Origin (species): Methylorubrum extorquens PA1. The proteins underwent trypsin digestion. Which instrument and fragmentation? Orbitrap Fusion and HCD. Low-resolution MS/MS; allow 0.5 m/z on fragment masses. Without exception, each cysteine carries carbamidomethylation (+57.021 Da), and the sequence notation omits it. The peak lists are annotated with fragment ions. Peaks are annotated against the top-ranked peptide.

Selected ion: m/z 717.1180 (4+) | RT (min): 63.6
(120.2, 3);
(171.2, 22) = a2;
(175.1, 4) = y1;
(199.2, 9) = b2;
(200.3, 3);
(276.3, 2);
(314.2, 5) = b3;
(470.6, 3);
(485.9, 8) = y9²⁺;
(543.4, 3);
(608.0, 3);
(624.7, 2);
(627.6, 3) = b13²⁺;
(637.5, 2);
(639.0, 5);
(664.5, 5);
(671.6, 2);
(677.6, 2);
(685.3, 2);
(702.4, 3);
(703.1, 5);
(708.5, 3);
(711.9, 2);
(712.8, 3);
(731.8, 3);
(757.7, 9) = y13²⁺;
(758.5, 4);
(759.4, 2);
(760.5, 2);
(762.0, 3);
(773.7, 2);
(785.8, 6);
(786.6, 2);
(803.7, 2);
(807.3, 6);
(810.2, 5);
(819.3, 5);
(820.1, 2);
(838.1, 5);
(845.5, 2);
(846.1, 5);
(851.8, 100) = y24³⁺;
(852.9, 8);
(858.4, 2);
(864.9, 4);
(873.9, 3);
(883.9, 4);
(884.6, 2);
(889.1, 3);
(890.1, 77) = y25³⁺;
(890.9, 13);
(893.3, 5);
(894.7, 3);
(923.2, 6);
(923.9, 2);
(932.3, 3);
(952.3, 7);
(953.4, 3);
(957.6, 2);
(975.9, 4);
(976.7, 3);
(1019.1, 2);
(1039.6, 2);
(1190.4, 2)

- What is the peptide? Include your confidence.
  VVDPTAGRDAVGDVWIEDGRVVAPSER, 99%

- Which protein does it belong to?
  Formylmethanofuran dehydrogenase subunit A (Mext_1826, A0ABF7PFH0), residues 10 to 36.

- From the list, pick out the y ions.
  y1, y9, y13, y24 and y25.